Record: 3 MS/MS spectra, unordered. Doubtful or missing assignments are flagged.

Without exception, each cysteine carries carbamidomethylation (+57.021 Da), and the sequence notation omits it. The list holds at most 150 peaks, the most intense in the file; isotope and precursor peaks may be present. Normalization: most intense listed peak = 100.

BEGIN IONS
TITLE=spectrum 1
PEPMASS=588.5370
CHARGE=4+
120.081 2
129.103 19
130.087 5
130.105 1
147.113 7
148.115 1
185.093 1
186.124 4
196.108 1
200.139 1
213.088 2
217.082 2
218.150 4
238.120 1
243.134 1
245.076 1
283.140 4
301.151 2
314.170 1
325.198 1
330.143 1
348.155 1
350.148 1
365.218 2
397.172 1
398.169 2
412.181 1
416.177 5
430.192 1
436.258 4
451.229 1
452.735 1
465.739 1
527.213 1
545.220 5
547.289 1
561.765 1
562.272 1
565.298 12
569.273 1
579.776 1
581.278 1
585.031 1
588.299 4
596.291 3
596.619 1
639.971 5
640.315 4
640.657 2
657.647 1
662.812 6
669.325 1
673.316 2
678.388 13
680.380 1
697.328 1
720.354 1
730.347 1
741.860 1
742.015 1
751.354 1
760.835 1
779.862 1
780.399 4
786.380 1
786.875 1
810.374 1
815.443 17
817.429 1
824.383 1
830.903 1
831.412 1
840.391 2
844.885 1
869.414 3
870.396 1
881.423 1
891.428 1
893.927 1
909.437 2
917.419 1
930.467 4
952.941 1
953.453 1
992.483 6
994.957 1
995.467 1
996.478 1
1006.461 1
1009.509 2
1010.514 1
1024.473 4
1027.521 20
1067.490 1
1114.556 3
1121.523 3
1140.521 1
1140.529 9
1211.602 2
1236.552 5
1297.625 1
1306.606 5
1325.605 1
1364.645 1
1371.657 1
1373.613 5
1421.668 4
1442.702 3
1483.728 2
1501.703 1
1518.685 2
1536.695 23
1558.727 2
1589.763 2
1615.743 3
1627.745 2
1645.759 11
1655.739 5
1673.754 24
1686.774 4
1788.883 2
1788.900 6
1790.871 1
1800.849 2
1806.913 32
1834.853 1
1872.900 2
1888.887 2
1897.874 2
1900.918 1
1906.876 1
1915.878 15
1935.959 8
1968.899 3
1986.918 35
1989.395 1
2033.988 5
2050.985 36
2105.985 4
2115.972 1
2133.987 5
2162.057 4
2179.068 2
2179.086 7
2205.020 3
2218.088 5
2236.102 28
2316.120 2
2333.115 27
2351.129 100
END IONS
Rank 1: N[+0.9840]GKDEPARPSSPSPDHIEAFAK
Confidence in the match: confident
Protein's organism: Trichoplusia ni
Fragment assignments:
y(1)+ 147.113
y(2)+ 218.150
y(3)+ 365.218
y(4)+ 436.258
y(5)+ 565.298
y(6)+ 678.388
y(7)+ 815.443
y(8)+ 930.467
y(8)++ 465.739
y(9)+ 1027.521
y(10)+ 1114.556
y(11)+ 1211.602
y(14)++ 741.860
y(17)+ 1806.913
y(18)+ 1935.959
y(19)+ 2050.985
y(20)+ 2179.086
y(21)+ 2236.102
b(3)+ 301.151
b(4)+ 416.177
b(5)+ 545.220
b(8)+ 869.414
b(11)+ 1140.529
b(13)++ 662.812
b(14)+ 1421.668
b(15)+ 1536.695
b(16)+ 1673.754
b(17)++ 893.927
b(18)+ 1915.878
b(19)+ 1986.918
b(20)+ 2133.987
b(20)++ 1067.490
b(21)+ 2205.020
y(1)-H2O+ 129.103
y(1)-NH3+ 130.087
y(2)-H2O+ 200.139
y(5)-H2O+ 547.289
y(9)-H2O+ 1009.509
y(17)-H2O+ 1788.900
y(20)-NH3+ 2162.057
y(21)-H2O+ 2218.088
b(3)-H2O+ 283.140
b(4)-H2O+ 398.169
b(5)-H2O+ 527.213
b(7)-H2O++ 348.155
b(11)-H2O++ 561.765
b(13)-H2O+ 1306.606
b(15)-H2O+ 1518.685
b(16)-H2O+ 1655.739
b(18)-H2O+ 1897.874
b(19)-H2O+ 1968.899
b(20)-H2O+ 2115.972
a(16)+ 1645.759
a(20)+ 2105.985
p+ 2351.129
PS internal 185.093
GK internal 186.124
PD internal 213.088
DE-CO internal 217.082
IE internal 243.134
DE internal 245.076
IEA internal 314.170
PAR internal 325.198
PDH internal 350.148
PSPD internal 397.172
GKDE internal 430.192
HIEA internal 451.229
F immonium 120.081
y(1)-H2O+ iso1 130.105
y(1)+ iso1 148.115
b(11)-H2O++ iso1 562.272
y(9)-H2O+ iso1 1010.514

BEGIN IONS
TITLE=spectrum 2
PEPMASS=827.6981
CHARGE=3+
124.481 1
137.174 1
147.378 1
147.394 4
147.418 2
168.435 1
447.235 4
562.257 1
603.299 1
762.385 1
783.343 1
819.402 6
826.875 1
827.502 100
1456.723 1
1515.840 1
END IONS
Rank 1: QDDDITMHTATSTSSAGSLN[+0.9840]GNTR
Confidence in the match: tentative
Fragment assignments:
y(4)+ 447.235
y(5)+ 562.257
y(7)+ 762.385
y(8)+ 819.402

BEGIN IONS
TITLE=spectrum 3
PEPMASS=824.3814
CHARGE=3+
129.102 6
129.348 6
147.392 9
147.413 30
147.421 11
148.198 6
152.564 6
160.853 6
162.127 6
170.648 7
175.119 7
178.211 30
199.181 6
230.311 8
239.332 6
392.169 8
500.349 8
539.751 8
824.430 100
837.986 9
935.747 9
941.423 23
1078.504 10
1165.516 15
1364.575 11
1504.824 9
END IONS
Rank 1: M[+15.9949]PFIDTQTGVAQSHCNLFMTR at M+1
Confidence in the match: fairly confident
Fragment assignments:
y(1)+ 175.119
y(7)+ 941.423
y(8)+ 1078.504
y(8)++ 539.751
y(9)+ 1165.516
b(3)+ 392.169

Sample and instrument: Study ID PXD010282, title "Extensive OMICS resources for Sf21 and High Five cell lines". The study's record names Spodoptera frugiperda and Trichoplusia ni. Digested with trypsin. Fragment m/z values are singly charged equivalents where a charge could be assigned, and as recorded otherwise.